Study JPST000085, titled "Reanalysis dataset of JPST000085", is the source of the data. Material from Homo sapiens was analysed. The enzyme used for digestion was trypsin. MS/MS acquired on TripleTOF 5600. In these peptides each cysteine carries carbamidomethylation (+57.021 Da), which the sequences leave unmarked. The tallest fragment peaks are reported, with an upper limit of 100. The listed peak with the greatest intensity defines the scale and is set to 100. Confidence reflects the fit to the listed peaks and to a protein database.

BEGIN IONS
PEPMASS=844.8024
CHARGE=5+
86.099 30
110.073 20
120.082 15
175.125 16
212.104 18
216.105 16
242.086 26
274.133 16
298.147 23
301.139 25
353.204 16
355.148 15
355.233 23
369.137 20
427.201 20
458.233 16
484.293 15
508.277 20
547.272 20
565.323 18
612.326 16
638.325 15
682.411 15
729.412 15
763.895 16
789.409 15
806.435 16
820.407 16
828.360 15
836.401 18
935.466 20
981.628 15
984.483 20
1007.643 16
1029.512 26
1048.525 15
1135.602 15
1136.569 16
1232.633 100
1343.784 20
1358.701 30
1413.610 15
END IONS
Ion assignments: 935.466 y(7), 1048.525 y(8), 1232.633 y(10), 355.233 b(3), 612.326 b(5), 547.272 y(4)-NH3, 274.133 y(4)-NH3²⁺, 86.099 Imm-L/I, 110.073 Imm-H, 120.082 Imm-F
Proposed peptides:
- LLQEQDQELCEILCMPHYDIDSASVPSLEELNQFR, 0.60
- none of these, 0.40
Measured neutral mass: 4218.976 Da